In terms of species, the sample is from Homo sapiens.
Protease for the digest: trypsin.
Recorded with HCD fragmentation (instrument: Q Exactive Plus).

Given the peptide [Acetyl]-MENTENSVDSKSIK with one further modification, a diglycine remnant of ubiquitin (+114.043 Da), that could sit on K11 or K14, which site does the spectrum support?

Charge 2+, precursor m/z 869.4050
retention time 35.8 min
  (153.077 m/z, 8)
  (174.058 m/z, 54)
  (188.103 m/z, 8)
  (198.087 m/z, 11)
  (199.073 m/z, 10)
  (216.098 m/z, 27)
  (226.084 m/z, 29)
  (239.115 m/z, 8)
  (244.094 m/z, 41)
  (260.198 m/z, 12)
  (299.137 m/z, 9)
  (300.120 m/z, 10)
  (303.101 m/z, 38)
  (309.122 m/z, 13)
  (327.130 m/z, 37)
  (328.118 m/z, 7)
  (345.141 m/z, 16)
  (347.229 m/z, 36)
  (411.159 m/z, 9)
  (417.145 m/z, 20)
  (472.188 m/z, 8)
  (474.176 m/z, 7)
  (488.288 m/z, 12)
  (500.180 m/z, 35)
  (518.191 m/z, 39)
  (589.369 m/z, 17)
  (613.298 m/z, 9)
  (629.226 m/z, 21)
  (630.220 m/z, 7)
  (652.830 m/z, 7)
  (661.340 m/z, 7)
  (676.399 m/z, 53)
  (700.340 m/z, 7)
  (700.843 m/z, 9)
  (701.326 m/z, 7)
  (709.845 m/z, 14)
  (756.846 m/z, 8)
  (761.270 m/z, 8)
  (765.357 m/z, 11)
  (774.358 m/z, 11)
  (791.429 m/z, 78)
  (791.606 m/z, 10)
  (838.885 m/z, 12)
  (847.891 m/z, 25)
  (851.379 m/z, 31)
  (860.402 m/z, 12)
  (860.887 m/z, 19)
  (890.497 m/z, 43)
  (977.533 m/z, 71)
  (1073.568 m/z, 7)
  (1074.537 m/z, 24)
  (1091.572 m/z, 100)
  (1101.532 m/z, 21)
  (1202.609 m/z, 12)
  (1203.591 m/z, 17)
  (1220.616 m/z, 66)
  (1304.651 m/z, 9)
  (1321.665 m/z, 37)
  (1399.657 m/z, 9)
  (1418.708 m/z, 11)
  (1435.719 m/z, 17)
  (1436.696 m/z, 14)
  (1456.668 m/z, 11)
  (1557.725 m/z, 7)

There is a fit between y2 at 260.198 and y3 at 347.229 and K11, and none between y2 at 260.198 and y3 at 347.229 and K14. [Acetyl]-MENTENSVDSK[GG]SIK, modified at K11.

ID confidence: 99%
Fragment annotation: 174.058 is b1, 188.103 is internal NT-CO, 198.087 is internal NT-H2O, 216.098 is internal NT, 226.084 is internal EN-H2O, 244.094 is internal EN, 260.198 is y2, 303.101 is b2, 327.130 is internal ENT-H2O, 345.141 is internal ENT, 347.229 is y3, 417.145 is b3, 500.180 is b4-H2O, 518.191 is b4, 589.369 is y4, 629.226 is b5-H2O, 652.830 is y11-NH3 2+, 661.340 is y11 2+, 676.399 is y5, 709.845 is y12-NH3 2+, 761.270 is b6, 774.358 is y13-NH3 2+, 791.429 is y6, 860.402 is precursor-H2O 2+, 860.887 is precursor-NH3 2+, 890.497 is y7, 977.533 is y8, 1073.568 is y9-H2O, 1074.537 is y9-NH3, 1091.572 is y9, 1202.609 is y10-H2O, 1203.591 is y10-NH3, 1220.616 is y10, 1304.651 is y11-NH3, 1321.665 is y11, 1435.719 is y12